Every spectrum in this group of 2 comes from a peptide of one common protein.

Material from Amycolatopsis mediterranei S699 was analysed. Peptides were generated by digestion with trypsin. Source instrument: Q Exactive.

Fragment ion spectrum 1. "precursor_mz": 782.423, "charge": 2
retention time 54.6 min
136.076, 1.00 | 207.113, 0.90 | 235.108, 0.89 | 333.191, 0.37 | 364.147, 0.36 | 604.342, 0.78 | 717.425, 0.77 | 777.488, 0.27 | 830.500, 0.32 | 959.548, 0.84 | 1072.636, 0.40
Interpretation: YAEQLEIITGLWK [very high, 99%]
Labelled peaks: {"Imm-Y": 136.076, "a2": 207.113, "b2": 235.108, "y2": 333.191, "b3": 364.147, "y5": 604.342, "y6": 717.425, "y7": 830.500, "y8": 959.548, "y9": 1072.636}

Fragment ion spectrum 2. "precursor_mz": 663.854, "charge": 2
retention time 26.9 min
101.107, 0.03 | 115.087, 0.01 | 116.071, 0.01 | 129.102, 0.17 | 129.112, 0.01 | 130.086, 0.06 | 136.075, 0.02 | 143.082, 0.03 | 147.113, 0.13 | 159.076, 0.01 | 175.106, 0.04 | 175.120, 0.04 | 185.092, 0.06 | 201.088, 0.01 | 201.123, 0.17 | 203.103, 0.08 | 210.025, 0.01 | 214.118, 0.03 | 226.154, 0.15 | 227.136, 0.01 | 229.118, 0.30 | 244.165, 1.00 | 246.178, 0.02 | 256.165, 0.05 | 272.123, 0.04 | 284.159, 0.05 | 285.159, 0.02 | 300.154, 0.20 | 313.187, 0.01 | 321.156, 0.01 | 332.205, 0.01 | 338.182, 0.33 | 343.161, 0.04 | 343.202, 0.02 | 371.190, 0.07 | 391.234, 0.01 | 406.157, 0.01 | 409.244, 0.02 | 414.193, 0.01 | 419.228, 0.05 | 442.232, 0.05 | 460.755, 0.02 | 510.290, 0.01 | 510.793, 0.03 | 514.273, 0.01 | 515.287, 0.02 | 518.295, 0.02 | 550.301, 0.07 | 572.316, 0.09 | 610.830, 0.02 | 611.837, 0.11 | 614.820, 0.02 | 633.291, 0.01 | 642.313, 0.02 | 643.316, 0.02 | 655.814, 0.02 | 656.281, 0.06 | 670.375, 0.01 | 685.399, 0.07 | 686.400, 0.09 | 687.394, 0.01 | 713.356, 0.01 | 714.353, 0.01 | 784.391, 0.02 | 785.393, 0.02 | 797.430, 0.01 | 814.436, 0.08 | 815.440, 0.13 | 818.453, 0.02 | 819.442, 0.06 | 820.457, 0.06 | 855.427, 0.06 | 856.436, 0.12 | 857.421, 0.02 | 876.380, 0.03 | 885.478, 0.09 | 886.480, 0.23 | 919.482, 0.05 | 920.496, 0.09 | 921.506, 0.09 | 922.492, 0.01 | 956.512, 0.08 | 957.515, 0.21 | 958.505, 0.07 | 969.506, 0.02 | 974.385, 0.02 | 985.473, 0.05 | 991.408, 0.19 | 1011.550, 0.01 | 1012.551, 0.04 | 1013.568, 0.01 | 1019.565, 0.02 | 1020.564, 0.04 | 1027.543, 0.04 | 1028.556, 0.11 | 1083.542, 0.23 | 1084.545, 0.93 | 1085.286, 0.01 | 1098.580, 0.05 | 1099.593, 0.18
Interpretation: VEAAAAEIGRDPK [very high, 99%]
Labelled peaks: {"Imm-K": 101.107, "y1-18": 129.102, "Imm-R": 129.112, "y1-17": 130.086, "y1": 147.113, "a2": 201.123, "int AAA": 214.118, "y2-18": 226.154, "y2-17": 227.136, "b2": 229.118, "y2": 244.165, "int EAA": 272.123, "b3": 300.154, "int EAAA": 343.161, "y6^2+": 343.202, "b4": 371.190, "b5": 442.232, "y10^2+": 514.273, "y4": 515.287, "y5": 572.316, "b7": 642.313, "y6": 685.399, "y7": 814.436, "y8": 885.478, "y9": 956.512, "y10": 1027.543, "b11": 1083.542, "y11": 1098.580}

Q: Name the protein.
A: Monooxygenase (RAM_11020, A0A9R0U7I3).

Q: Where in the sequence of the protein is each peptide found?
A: YAEQLEIITGLWK (130-142), VEAAAAEIGRDPK (213-225).

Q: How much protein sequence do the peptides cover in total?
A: A total of 26 of 311 residues (8%).